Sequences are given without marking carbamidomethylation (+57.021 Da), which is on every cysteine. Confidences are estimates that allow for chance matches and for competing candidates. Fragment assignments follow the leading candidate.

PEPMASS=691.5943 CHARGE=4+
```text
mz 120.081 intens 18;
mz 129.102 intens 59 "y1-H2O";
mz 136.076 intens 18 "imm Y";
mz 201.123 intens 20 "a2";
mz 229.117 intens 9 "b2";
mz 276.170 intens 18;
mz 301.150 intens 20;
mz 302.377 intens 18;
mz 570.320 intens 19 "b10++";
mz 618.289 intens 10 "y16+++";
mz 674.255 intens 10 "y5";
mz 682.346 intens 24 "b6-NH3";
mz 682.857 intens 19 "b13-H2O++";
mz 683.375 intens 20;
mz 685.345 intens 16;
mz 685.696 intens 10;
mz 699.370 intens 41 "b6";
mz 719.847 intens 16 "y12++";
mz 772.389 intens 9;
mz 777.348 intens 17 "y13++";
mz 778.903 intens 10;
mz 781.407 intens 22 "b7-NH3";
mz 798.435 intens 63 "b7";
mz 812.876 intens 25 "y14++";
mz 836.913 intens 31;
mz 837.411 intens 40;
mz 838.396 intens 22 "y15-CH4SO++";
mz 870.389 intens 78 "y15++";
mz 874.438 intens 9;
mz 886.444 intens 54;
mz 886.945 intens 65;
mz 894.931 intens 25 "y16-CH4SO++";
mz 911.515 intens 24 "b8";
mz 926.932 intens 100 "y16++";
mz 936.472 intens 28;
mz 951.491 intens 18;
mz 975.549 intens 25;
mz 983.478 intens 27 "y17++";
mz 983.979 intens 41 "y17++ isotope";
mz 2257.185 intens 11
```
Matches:
1) DLKLDNVLLDADGHIKLTDYGM(ox)CK - 0.90
PTMs: oxidation on M22 | Theoretical neutral mass: 2762.3619 Da | Intensity explained: 62% | Source protein: Protein kinase C zeta type (PRKCZ, Q05513) | Position in protein: 376-399 | Measured neutral mass: 2762.348 Da | Residues the ladder does not order: D1-L2, K3-N6, G13-D19, Y20-K24

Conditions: This sample is of Homo sapiens origin. Experimental condition: material: cultured breast cancer cells. Protease: trypsin. Fragmentation type: HCD.